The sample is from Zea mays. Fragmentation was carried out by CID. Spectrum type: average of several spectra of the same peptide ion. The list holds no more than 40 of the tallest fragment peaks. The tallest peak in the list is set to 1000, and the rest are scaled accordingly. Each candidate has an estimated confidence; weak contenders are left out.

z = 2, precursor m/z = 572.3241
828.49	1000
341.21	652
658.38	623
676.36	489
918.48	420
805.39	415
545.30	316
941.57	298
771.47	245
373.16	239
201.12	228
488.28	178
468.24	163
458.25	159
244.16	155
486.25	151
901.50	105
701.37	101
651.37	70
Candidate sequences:
* SDLGLLGFPPK	0.99
Mods: none | Calculated mass: 1142.6336 Da | Intensity explained: 70% | Residues the ladder does not order: S1-D2, P10-K11
Annotated peaks: y8 (828.49), y3 (341.21), y6 (658.38), y5 (545.30), y9 (941.57), y7 (771.47), b4 (373.16), y4 (488.28), b5-H2O (468.24), a5 (458.25), y2 (244.16), b5 (486.25)